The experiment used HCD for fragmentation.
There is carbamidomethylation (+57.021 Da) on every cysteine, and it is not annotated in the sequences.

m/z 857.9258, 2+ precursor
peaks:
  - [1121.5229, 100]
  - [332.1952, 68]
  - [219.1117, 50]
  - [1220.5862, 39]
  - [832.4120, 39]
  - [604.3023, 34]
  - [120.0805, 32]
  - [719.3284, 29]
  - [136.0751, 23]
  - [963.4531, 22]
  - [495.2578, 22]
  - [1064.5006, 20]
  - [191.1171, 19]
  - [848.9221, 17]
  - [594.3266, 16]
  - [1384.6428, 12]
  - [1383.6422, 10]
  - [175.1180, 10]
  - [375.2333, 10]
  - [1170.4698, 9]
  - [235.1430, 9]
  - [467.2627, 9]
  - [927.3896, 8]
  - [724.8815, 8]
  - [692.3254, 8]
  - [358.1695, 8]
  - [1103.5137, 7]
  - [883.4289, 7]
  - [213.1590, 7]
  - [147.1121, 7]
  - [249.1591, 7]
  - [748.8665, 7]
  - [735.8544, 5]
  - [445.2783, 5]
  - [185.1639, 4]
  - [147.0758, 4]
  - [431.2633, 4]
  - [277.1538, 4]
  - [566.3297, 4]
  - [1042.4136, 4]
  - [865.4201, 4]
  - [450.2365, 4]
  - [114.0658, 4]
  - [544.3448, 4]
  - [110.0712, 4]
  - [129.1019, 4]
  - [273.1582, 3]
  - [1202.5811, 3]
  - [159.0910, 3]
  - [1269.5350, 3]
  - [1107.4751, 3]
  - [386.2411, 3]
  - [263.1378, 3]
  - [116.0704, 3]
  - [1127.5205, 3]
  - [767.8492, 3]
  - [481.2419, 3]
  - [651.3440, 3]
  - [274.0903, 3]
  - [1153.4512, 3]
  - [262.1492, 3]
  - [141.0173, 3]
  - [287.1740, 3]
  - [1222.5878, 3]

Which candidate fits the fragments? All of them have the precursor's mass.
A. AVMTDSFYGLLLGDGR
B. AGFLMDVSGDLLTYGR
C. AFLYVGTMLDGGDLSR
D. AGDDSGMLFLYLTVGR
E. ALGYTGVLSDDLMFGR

AFLYVGTMLDGGDLSR, listed as C. In terms of matched b and y ions, the counts are 1 for A, 1 for B, 19 for C, 2 for D and 1 for E.

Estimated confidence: almost certain
Explained peaks: {"Imm-F": 120.08, "Imm-Y": 136.08, "y1": 175.12, "a2": 191.12, "b2": 219.11, "internal YV-CO": 235.14, "internal LY-CO": 249.16, "y2": 262.15, "internal YV": 263.14, "internal LY": 277.15, "b3": 332.20, "y3": 375.23, "a4": 467.26, "b4": 495.26, "a5": 566.33, "b5": 594.33, "y6": 604.30, "b6": 651.34, "y13++": 692.33, "y7": 719.33, "y14++": 748.87, "y8": 832.41, "precursor-H2O++": 848.92, "b8-H2O": 865.42, "b8": 883.43, "y9": 963.45, "y10": 1064.50, "y11-H2O": 1103.51, "y11": 1121.52, "y12-H2O": 1202.58, "y12": 1220.59, "y13": 1383.64, "y13 isotope": 1384.64}